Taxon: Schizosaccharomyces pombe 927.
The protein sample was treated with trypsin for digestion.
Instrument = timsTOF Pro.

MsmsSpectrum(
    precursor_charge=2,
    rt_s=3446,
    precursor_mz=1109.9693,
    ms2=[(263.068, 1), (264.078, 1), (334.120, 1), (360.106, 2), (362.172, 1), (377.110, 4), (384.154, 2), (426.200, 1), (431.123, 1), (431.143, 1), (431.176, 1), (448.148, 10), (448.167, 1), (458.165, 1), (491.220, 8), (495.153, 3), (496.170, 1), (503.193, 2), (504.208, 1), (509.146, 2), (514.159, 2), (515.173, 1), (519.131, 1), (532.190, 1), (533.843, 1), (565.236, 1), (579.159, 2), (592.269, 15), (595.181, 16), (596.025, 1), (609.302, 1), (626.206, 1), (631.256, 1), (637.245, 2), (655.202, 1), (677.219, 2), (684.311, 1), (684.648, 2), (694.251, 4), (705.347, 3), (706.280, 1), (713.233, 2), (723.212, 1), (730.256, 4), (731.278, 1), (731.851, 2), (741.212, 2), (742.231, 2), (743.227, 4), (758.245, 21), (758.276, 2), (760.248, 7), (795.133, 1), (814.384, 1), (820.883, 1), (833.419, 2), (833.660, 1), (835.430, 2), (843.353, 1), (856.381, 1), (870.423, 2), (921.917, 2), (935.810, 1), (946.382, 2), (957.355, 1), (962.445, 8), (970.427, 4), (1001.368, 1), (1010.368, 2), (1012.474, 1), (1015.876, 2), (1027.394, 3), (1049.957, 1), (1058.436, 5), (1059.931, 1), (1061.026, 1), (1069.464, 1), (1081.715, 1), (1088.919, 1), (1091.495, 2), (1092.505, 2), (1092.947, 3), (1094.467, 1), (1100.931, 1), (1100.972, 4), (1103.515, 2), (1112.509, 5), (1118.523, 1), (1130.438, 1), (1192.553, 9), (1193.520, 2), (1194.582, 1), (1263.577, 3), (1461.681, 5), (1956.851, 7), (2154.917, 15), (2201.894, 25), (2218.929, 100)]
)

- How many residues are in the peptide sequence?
  Peptide length = 19 residues.

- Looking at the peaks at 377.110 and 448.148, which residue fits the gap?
  A difference of 71.038 is observed; it matches alanine (A), residue mass 71.037.

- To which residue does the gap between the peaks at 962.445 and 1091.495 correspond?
  Gap 129.050: glutamate (E), residue mass 129.043.

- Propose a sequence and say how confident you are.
    DM(ox)NAM(ox)YPTATEEQLTNSDR (99%)

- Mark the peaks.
  m/z 263.068: b2
m/z 362.172: YPT internal
m/z 377.110: b3
m/z 431.123: b4-NH3
m/z 431.176: ATEE internal
m/z 448.148: b4
m/z 491.220: y4
m/z 592.269: y5
m/z 595.181: b5
m/z 694.251: b6-CH4SO
m/z 705.347: y6
m/z 730.256: a6
m/z 741.212: b6-NH3
m/z 758.245: b6
m/z 833.419: y7
m/z 921.917: y16(2+)
m/z 962.445: y8
m/z 970.427: y17-NH3(2+)
m/z 1010.368: b9-NH3
m/z 1027.394: b9
m/z 1091.495: y9
m/z 1092.505: y9+i
m/z 1100.972: prec-H2O(2+)
m/z 1192.553: y10
m/z 1263.577: y11
m/z 1461.681: y13
m/z 1956.851: y17
m/z 2218.929: prec

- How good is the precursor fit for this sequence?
  Error in ppm: +3.9 (calculated m/z 1109.9650).

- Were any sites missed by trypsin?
  No missed sites.

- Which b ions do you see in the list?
  b2, b3, b4, b5, b6 and b9.